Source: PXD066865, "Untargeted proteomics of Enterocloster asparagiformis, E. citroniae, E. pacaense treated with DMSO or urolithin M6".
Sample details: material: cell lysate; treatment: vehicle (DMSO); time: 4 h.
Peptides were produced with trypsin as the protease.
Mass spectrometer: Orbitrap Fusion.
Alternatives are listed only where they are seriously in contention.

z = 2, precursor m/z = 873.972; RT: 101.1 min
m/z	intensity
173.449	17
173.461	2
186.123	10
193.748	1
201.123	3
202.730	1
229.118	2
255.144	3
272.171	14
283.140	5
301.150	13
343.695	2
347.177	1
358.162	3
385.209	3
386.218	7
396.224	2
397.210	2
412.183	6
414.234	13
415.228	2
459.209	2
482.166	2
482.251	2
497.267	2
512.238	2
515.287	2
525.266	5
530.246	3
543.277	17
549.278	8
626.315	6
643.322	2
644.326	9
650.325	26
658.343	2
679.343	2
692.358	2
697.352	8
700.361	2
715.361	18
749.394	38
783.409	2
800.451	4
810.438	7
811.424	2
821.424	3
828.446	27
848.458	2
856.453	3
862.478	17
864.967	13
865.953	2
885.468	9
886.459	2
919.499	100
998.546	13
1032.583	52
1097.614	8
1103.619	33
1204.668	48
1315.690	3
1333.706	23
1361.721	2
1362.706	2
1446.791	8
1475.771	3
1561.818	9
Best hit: GKDLETALGIVTYNPR (very strong)
Molecular formula: C77H127N21O25
Share of listed intensity explained: 89%
Bonds covered: 13 of 15
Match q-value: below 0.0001
Protein match: Large ribosomal subunit protein uL22 (rplV, A0ABV1DCB6)
Position in protein: 44-59
Species: Enterocloster hominis
Neutral mass: 1745.929 Da
Matched peaks: 186.123 [b2] | 201.123 [VT internal] | 229.118 [DL internal] | 255.144 [y2-NH3] | 272.171 [y2] | 283.140 [b3-H2O] | 301.150 [b3] | 358.162 [DLE internal] | 386.218 [y3] | 396.224 [b4-H2O] | 397.210 [b4-NH3] | 414.234 [b4] | 459.209 [DLET internal] | 525.266 [b5-H2O] | 543.277 [b5] | 549.278 [y4] | 626.315 [b6-H2O] | 644.326 [b6] | 650.325 [y5] | 697.352 [b7-H2O] | 715.361 [b7] | 749.394 [y6] | 800.451 [a8] | 810.438 [b8-H2O] | 811.424 [b8-NH3] | 828.446 [b8] | 862.478 [y7] | 864.967 [prec-H2O^2] | 885.468 [b9] | 919.499 [y8] | 998.546 [b10] | 1032.583 [y9] | 1097.614 [b11] | 1103.619 [y10] | 1204.668 [y11] | 1315.690 [y12-H2O] | 1333.706 [y12] | 1361.721 [b13] | 1446.791 [y13] | 1475.771 [b14] | 1561.818 [y14]